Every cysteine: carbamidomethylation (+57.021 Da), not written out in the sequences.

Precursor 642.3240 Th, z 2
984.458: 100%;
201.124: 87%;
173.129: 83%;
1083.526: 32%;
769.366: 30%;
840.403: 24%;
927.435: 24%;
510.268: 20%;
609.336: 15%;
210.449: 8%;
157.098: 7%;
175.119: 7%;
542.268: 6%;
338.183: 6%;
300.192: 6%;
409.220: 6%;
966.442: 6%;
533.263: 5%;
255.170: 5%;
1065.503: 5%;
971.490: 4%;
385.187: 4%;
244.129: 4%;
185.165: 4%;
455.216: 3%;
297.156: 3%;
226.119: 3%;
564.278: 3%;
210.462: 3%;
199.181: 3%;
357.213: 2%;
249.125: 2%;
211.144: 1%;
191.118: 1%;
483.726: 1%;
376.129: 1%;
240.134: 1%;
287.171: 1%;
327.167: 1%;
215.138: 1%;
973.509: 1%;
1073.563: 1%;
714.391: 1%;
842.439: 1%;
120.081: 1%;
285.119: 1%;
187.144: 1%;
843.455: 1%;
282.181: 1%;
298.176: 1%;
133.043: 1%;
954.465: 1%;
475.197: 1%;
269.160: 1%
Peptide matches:
#1 SLVGSACVTAYR [firm, 99%]
Molecular formula: C54H90N16O18S | Monoisotopic mass: 1282.6340 Da
Explained peaks:
984.458: 100% (y9+);
201.124: 87% (b2+);
173.129: 83% (a2+);
1083.526: 32% (y10+);
769.366: 30% (y6+);
840.403: 24% (y7+);
927.435: 24% (y8+);
510.268: 20% (y4+);
609.336: 15% (y5+);
210.449: 8% (none);
157.098: 7% (VG internal);
175.119: 7% (y1+);
542.268: 6% (y10++);
338.183: 6% (y2+);
300.192: 6% (b3+);
409.220: 6% (y3+);
966.442: 6% (y9-H2O+);
533.263: 5% (y10-H2O++);
255.170: 5% (none);
1065.503: 5% (none);
971.490: 4% (none);
385.187: 4% (y6++);
244.129: 4% (VGS internal);
185.165: 4% (none);
455.216: 3% (y8-H2O++);
297.156: 3% (none);
226.119: 3% (VGS-H2O internal);
564.278: 3% (none);
210.462: 3% (none);
199.181: 3% (none);
357.213: 2% (b4+);
249.125: 2% (none);
211.144: 1% (none);
191.118: 1% (none);
483.726: 1% (y9-H2O++);
376.129: 1% (GSAC internal);
240.134: 1% (none);
287.171: 1% (none);
327.167: 1% (none);
215.138: 1% (none);
973.509: 1% (none);
1073.563: 1% (none);
714.391: 1% (none);
842.439: 1% (none);
120.081: 1% (none);
285.119: 1% (none);
187.144: 1% (none);
843.455: 1% (none);
282.181: 1% (b3-H2O+);
298.176: 1% (none);
133.043: 1% (Imm-C(cam));
954.465: 1% (none);
475.197: 1% (none);
269.160: 1% (none)

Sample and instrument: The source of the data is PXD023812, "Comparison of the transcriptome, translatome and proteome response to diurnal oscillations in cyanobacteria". Sample from Synechocystis sp. PCC 6803 substr. GT-I. Conditions of this sample: strain: PCC 6803 substrain GT-I; material: cells; medium: BG-11; setting: turbidostat photobioreactor, artificial day-night light regime, 7% CO2. Digestion: trypsin. Instrument used: Q Exactive HF. Fragmentation used: HCD.